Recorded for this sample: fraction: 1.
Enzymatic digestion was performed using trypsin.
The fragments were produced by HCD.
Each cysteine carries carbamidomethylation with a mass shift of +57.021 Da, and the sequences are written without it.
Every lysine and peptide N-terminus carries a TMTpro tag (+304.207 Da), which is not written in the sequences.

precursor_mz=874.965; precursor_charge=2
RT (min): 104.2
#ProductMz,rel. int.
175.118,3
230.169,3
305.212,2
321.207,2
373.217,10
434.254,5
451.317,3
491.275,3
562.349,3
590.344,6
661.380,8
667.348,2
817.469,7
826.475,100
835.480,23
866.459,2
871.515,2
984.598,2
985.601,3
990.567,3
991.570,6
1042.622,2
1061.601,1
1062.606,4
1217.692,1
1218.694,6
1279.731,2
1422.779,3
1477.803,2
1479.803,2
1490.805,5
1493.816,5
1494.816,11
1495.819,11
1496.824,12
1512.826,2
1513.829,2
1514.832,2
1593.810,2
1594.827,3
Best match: EGVAPLLGPAS[Phospho]PTR
Conf.: 90%
Could also be: none in contention
Backbone bonds with an ion: 8 of 13
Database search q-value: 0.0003
Order not fixed by the main ion series: P5-L6, G8-S11, P12-T13
What each peak is: {"175.118": "y1", "305.212": "whole tag", "373.217": "y3", "434.254": "b1", "491.275": "b2", "562.349": "a3", "590.344": "b3", "661.380": "b4", "667.348": "y7-H3PO4", "871.515": "b6", "984.598": "b7", "985.601": "b7 13C", "990.567": "y10-H3PO4", "1061.601": "y11-H3PO4", "1217.692": "y13-H3PO4"}